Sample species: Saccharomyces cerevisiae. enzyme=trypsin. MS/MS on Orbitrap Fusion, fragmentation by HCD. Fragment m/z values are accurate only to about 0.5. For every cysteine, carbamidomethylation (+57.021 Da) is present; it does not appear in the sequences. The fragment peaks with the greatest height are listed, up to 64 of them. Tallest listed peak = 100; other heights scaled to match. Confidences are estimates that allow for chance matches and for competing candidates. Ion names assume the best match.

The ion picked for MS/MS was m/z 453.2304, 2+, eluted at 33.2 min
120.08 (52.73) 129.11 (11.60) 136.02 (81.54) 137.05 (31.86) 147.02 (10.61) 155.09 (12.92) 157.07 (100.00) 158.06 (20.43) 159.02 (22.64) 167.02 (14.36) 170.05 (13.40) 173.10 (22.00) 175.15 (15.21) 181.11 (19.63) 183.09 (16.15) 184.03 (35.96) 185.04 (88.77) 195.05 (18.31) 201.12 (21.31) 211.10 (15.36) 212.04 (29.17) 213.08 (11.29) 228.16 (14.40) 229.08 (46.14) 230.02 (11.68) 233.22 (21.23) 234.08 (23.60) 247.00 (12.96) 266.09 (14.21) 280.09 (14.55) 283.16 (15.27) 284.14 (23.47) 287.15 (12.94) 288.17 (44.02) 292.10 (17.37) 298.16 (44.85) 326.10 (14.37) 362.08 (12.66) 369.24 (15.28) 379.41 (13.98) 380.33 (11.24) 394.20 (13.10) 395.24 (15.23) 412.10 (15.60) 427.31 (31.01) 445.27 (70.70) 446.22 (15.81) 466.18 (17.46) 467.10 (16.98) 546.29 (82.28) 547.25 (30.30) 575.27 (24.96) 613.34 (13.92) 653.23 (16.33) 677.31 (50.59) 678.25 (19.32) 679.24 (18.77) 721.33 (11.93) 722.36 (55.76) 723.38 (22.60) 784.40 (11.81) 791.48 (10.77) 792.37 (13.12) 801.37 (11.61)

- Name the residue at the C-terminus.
  Arginine, written R.

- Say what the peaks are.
  imm. F 120.08, y1+ 185.04, a2+ 201.12, b2-H2O+ 211.10, b2-NH3+ 212.04, b2+ 229.08, y2+ 298.16, y3-H2O+ 427.31, y3+ 445.27, y3+ M+1 446.22, y4+ 546.29, y4+ M+1 547.25, y5+ 677.31, y5+ M+1 678.25, b6+ 721.33, y6+ 791.48

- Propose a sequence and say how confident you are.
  {"NNMTFIR(+10.01)": "almost certain"}

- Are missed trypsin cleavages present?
  Missed sites: 0.

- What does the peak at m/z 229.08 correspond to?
  Peak m/z 229.08 -> b2+: the first 2 residues (NN), charge 1+.

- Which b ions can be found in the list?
  b2 and b6.

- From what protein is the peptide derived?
  Ribosome biogenesis protein RPF2 (RPF2, P36160), residues 98 to 104.